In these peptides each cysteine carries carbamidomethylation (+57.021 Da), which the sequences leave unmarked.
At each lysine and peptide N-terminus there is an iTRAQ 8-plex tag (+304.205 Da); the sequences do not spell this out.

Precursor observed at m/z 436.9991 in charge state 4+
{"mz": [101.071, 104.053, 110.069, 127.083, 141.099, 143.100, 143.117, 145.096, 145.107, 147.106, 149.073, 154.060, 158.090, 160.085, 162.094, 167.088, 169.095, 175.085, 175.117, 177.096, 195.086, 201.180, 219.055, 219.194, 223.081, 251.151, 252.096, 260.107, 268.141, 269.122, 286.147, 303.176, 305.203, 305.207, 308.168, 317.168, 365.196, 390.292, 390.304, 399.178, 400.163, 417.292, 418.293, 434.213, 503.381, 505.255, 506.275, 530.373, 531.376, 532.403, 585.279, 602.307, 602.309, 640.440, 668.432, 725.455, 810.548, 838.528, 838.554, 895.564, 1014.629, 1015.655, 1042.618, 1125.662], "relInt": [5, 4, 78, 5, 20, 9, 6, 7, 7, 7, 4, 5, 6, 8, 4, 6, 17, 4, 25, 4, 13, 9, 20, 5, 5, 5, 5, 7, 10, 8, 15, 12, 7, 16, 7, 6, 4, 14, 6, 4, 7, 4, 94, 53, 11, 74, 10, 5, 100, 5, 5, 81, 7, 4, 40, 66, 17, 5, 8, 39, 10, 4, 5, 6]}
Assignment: ILHGLGFTPAMQR (confident)
Modified residues: only the fixed ones; Formula: C72[13C]7H129N22[15N]O19S; Monoisotopic mass: 1743.9761 Da; Mass error: -5.0 ppm; Intensity explained: 68%; Cleavages seen: 12 of 12; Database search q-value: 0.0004; From protein: ATP-binding cassette sub-family F member 2 (Abcf2, Q99LE6); Location: 216-228; Order taken from the database: none
Fragment matches:
  175.117 y1
  303.176 y2
  434.213 y3
  505.255 y4
  602.309 y5
  418.293 b1
  531.376 b2
  668.432 b3
  725.455 b4
  838.554 b5
  895.564 b6
  1042.618 b7
  158.090 y1-NH3
  286.147 y2-NH3
  585.279 y5-NH3
  1125.662 b8-H2O
  390.304 a1
  503.381 a2
  640.440 a3
  810.548 a5
  1014.629 a7
  169.095 int(PA)
  195.086 int(HG)
  308.168 int(LHG)
  101.071 imm. Q
  104.053 imm. M
  110.069 imm. H

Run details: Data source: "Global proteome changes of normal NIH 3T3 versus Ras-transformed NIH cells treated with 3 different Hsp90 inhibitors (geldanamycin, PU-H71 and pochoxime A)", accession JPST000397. This one is from Mus musculus. Sample details: material: cultured fibroblast cells; time: 24 h treatment; medium: DMEM with 10% fetal bovine serum; mixed in run: normal NIH-3T3 and Ras-transformed NIH-3T3 cells treated with vehicle (DMSO), geldanamycin, PU-H71 or pochoxime A. Proteins were subjected to digestion with trypsin. Instrument used: TripleTOF 5600.